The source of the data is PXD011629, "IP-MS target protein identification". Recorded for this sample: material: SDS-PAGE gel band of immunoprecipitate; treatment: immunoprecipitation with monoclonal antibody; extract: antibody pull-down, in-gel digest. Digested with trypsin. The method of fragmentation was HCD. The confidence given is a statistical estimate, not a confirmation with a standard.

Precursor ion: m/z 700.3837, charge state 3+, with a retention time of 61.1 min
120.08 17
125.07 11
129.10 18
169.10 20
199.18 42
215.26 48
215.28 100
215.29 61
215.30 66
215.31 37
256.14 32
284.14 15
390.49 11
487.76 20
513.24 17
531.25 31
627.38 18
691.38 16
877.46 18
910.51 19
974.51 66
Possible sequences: {"LLPAFNTPTGIPWAM[+15.9949]VNLK": 0.60}
Precursor neutral mass: 2098.129 Da
What each peak is:
- y8, 974.51
- a2, 199.18
- internal-PAFNT, 531.25
- y8^2+, 487.76
- y8-CH4SO, 910.51
- y6-CH4SO, 627.38
- y7, 877.46
- y1-H2O, 129.10
- immonium F, 120.08
- y6, 691.38